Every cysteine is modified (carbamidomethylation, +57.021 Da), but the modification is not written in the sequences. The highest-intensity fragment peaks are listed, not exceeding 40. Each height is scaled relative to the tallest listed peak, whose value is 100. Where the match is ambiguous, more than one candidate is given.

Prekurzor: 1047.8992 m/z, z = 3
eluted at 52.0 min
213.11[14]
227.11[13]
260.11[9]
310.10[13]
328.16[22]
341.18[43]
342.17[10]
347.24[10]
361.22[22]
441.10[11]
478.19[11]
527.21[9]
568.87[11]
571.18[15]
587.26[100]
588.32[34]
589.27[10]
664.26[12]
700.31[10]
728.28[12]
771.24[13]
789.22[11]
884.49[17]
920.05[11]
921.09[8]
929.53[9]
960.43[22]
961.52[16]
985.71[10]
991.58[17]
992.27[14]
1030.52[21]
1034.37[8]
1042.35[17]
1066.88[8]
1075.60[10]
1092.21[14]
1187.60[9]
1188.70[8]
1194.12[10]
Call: GLPDKWTVLHDLQQHSVINPYIPETIK
Confidence: 90%
Modified residues: none | Chemical formula: C145H225N37O41 | Cleavages seen: 8 of 26 | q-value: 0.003 | From protein: Endospore coat-associated protein YheC (yheC, O07544) | Residues: 104-130 | Protein's organism: Bacillus subtilis
Ion assignments:
213.11[14] = ?
227.11[13] = ?
260.11[9] = y2
310.10[13] = ?
328.16[22] = ?
341.18[43] = ?
342.17[10] = ?
347.24[10] = ?
361.22[22] = y3
441.10[11] = ?
478.19[11] = ?
527.21[9] = ?
568.87[11] = ?
571.18[15] = ?
587.26[100] = y5
588.32[34] = y5 13C
589.27[10] = ?
664.26[12] = ?
700.31[10] = y6
728.28[12] = b19+++
771.24[13] = ?
789.22[11] = ?
884.49[17] = ?
920.05[11] = ?
921.09[8] = ?
929.53[9] = ?
960.43[22] = y8
961.52[16] = y8 13C
985.71[10] = ?
991.58[17] = ?
992.27[14] = ?
1030.52[21] = ?
1034.37[8] = b18++
1042.35[17] = ?
1066.88[8] = y18++
1075.60[10] = ?
1092.21[14] = ?
1187.60[9] = y10
1188.70[8] = y10 13C
1194.12[10] = ?

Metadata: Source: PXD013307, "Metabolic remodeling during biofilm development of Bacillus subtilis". The sample originates from Bacillus subtilis subsp. subtilis NCIB 3610 = ATCC 6051 = DSM 10. Sample conditions: strain: NCIB 3610; material: pellicle biofilm cells; time: 32 h. Protease: trypsin. Tandem mass spectra were obtained by HCD. Low-resolution MS/MS; allow 0.5 m/z on fragment masses.